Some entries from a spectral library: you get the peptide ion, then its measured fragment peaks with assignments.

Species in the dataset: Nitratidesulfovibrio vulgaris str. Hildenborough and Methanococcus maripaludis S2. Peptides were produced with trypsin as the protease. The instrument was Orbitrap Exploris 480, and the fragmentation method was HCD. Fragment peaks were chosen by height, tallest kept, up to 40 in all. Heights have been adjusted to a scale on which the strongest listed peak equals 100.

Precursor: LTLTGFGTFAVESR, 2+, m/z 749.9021
110.072	15	?
120.081	100	Imm-F
129.066	10	?
129.103	26	?
136.076	17	?
155.082	15	?
175.120	21	y1
185.166	14	?
187.145	28	a2
197.129	23	b2-H2O
215.140	38	b2
216.098	10	?
226.120	16	?
262.152	14	y2
310.214	21	b3-H2O
391.192	17	y3
420.237	40	?
486.272	26	?
486.774	29	?
490.264	13	y4
561.302	24	y5
594.802	11	?
647.355	16	?
658.833	17	?
708.367	21	y6
741.817	10	?
770.417	18	?
809.422	16	y7
839.468	11	?
866.441	67	y8
873.444	12	?
874.480	16	?
875.491	17	?
883.506	14	?
971.538	34	?
972.538	42	?
1013.511	31	y9
1070.531	70	y10
1171.579	63	y11
1284.659	14	y12
Estimated probability: 99%

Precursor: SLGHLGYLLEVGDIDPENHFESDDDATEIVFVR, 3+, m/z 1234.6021
110.072	12	Imm-H
175.120	13	y1
367.211	16	a4
395.205	34	b4
421.258	13	y3
480.295	16	a5
508.290	42	b5
565.309	12	b6
728.377	24	b7
841.464	22	b8
890.417	14	y15^2
934.543	14	y8
947.437	9	y16^2
954.550	19	b9
1049.568	11	y9
1051.990	12	y18-NH3^2
1060.491	100	y18^2
1083.583	16	b10
1117.998	10	y19^2
1164.603	11	y10
1174.547	14	y20^2
1182.652	18	b11
1216.639	9	?
1225.602	10	?
1226.130	12	?
1228.604	12	precursor-H2O^3
1228.927	33	precursor-NH3^3
1260.571	20	y22^2
1261.594	10	y11-H2O
1310.122	13	y23^2
1310.606	16	?
1366.654	15	y12
1374.639	13	y24^2
1431.172	20	y25^2
1487.712	11	y26^2
1495.689	15	y13
1582.816	26	b15
1597.755	21	y28^2
1642.788	10	y14
1654.283	11	y29^2
Estimated probability: 99%